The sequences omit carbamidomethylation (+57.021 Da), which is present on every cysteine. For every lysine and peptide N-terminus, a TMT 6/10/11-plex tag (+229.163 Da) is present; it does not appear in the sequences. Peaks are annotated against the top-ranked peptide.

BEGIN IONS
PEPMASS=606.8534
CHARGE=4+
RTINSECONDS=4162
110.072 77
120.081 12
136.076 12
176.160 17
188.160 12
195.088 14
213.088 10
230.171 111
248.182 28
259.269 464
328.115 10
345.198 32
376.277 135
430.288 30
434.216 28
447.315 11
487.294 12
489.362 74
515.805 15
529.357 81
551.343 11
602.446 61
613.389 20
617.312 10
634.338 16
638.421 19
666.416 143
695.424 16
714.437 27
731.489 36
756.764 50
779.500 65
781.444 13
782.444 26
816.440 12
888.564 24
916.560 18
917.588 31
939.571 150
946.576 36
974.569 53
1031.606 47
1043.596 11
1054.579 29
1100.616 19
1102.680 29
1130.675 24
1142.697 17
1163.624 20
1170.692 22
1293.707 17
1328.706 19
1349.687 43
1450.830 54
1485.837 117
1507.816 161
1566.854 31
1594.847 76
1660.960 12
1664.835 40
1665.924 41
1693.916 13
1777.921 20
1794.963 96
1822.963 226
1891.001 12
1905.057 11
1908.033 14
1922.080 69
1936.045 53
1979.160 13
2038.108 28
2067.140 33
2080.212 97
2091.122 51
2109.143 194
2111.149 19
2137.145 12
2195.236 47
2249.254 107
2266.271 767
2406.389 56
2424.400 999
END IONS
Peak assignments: y1 +K (376.277), y2 +I (489.362), y3 +L (602.446), y4 +E (731.489), y6 +SV (917.588), y11 (1450.830), y14 +GNK (1979.160), y15 +T (2080.212), b1 +D (345.198), b4 +TGN (617.312), b5 +K (974.569), b7 +PV (1170.692), b10 +SLD(+21.98) (1507.816), b11 +S (1594.847), b12 +V (1693.916), b13 +E (1822.963), b14 +L (1936.045), y15-H2O^2 (1031.606), a5 (946.576), a7 (1142.697), a11 (1566.854), a12 (1665.924), a13 (1794.963), prec (2424.400), whole tag (230.171)
Proposed peptide: DTGNKPVSLDSVELIK with a sodium ion in place of a proton (+21.982 Da); the site is not settled
Certainty: strong
From protein: General stress protein Ctc (ctc, P14194); Taxon: Bacillus subtilis; Observed mass: 2423.384 Da

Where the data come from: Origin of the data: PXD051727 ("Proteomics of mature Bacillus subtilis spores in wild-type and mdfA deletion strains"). The sample was taken from Bacillus subtilis PY79. Peptides were produced with trypsin as the protease. MS/MS acquired on Orbitrap Fusion.